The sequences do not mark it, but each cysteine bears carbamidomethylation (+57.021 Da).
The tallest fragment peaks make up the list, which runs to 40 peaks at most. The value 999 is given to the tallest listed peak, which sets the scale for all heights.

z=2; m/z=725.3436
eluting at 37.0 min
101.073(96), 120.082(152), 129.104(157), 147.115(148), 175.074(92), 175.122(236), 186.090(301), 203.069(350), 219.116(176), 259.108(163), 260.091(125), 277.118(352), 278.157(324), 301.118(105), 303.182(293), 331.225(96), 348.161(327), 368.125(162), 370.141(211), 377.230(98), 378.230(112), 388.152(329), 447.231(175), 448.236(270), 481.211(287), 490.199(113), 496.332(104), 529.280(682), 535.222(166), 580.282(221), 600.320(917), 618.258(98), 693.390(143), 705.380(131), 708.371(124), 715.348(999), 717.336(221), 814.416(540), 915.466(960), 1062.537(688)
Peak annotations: 175.122 y(1) +R; 303.182 y(2) +Q; 529.280 y(4) +PE; 600.320 y(5) +A; 715.348 y(6) +D; 814.416 y(7) +V; 915.466 y(8) +T; 1062.537 y(9) +F; 203.069 b(2) +SD; 260.091 b(3) +G; 388.152 b(4) +Q; 535.222 b(5) +F; 370.141 b(4)-H2O; 618.258 b(6)-H2O; 717.336 b(7)-H2O; 175.074 a(2); 186.090 GQ internal; 301.118 DGQ internal; 101.073 immonium Q; 120.082 immonium F
Call: SDGQFTVDAPEQR
How sure: confident
Alternatives: none
Modifications: none
Calculated monoisotopic mass: 1448.6532 Da
Matched intensity: 67%
Cleavages seen: 10 of 12
Species: Brochothrix thermosphacta
Residues the ladder does not order: S1-D2, P10-E11

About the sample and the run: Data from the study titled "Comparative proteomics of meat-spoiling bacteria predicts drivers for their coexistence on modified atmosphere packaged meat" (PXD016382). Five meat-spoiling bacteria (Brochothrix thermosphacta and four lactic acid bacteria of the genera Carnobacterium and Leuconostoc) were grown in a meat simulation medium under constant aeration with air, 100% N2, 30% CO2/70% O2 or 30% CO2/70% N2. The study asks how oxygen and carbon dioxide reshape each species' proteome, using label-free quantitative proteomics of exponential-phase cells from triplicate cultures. Recorded for this sample: material: bacterial cells; medium: meat simulation medium; time: exponential growth phase. Digest: trypsin. Run on Q Exactive HF-X, fragmented with HCD.